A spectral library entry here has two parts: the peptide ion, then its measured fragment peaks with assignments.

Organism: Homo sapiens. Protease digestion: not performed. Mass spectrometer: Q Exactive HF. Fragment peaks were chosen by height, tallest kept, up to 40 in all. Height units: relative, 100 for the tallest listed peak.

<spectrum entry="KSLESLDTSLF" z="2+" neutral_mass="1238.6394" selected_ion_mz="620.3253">
<mzs>86.097 88.039 98.096 101.071 102.055 110.071 112.087 120.080 129.102 130.065 136.075 159.091 166.086 167.019 171.076 173.128 188.069 201.122 279.169 311.204 329.219 458.261 509.671 527.277 545.285 559.345 601.877 602.857 618.331 658.379 773.395 856.436 874.446 884.386 925.445 931.524 933.496 939.039 943.460 961.477</mzs>
<intensities>100 4 18 4 3 8 3 51 34 3 21 6 37 5 3 8 4 6 7 3 3 4 3 3 3 18 3 6 4 4 7 4 3 14 4 3 3 4 8 8</intensities>
<annotation>"imm. L/I" "imm. D" "" "" "imm. E" "" "" "imm. F" "" "" "" "" "y1" "" "" "int SL-CO" "" "int SL" "y2" "b3-H2O" "b3" "b4" "" "b5-H2O" "b5" "" "" "" "" "b6" "b7" "b8-H2O" "b8" "" "" "" "" "" "b9-H2O" "b9"</annotation>
</spectrum>
ID confidence: 0.95

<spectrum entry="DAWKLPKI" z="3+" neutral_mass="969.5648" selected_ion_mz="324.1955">
<mzs>70.029 70.066 84.081 86.097 88.040 99.056 99.092 114.055 129.102 130.065 132.081 132.102 141.066 147.113 158.060 159.076 159.091 169.061 170.060 179.128 187.071 187.087 226.155 230.128 243.169 244.165 255.146 260.196 268.107 270.158 296.103 298.154 315.181 339.239 357.249 370.246 400.268 428.264 470.333 598.427</mzs>
<intensities>5 23 30 100 35 15 3 3 99 8 8 8 10 3 7 44 43 5 12 6 8 6 45 4 4 9 2 18 10 7 6 12 5 6 36 3 3 3 6 4</intensities>
<annotation>"" "imm. P" "imm. K-NH3" "imm. L/I" "a1" "" "" "" "" "" "" "y1" "" "" "" "a2" "imm. W" "b2-H2O" "" "y3++" "b2" "" "int PK" "" "y2-NH3" "" "" "y2" "" "" "" "" "int WK" "y3-H2O" "y3" "" "" "int WKL" "y4" "y5"</annotation>
</spectrum>
ID confidence: 0.99

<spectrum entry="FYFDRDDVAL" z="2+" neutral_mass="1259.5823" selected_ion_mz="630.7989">
<mzs>102.055 110.071 120.081 129.102 130.050 131.045 132.102 136.075 155.117 157.133 177.032 179.048 187.090 189.105 203.138 211.020 235.020 243.133 245.076 251.150 267.108 273.071 283.143 300.118 311.138 365.130 398.202 515.734 608.301 649.256 688.353 737.347 812.317 819.365 868.431 950.455 959.385 1058.457 1101.497 1129.489</mzs>
<intensities>10 49 100 28 8 6 55 83 14 10 20 6 13 6 25 12 27 9 13 6 16 6 54 8 9 6 35 8 8 22 6 6 7 8 7 35 68 13 8 7</intensities>
<annotation>"" "" "imm. F" "" "" "" "y1" "imm. Y" "" "" "" "" "" "" "y2" "" "" "" "" "" "" "" "a2" "" "b2" "" "" "" "" "" "" "" "" "" "" "y8" "b7" "b8" "a9" "b9"</annotation>
</spectrum>
ID confidence: 0.99

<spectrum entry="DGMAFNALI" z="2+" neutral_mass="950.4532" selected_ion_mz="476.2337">
<mzs>70.065 72.081 84.081 86.097 87.055 89.060 91.057 104.053 114.091 120.080 129.102 132.101 133.085 149.044 157.133 167.055 173.055 186.087 210.148 219.112 221.083 225.042 239.093 240.094 245.185 260.105 262.118 295.101 299.060 299.170 304.094 313.112 330.111 333.154 357.123 369.120 375.131 404.191 619.214 707.279</mzs>
<intensities>3 2 3 100 4 2 3 22 2 8 2 27 3 3 2 11 2 3 3 2 2 9 15 2 3 2 5 6 9 2 7 2 2 8 1 3 5 4 2 4</intensities>
<annotation>"" "" "" "imm. L/I" "imm. N" "" "" "imm. M" "y1-H2O" "imm. F" "" "y1" "" "" "" "" "b2" "int NA" "" "int AF" "" "" "" "" "y2" "int GMA" "int FN" "" "" "int NAL" "b3" "" "" "int AFN" "b4-H2O" "" "b4" "int AFNA" "b6-NH3" "b7"</annotation>
</spectrum>
ID confidence: 0.99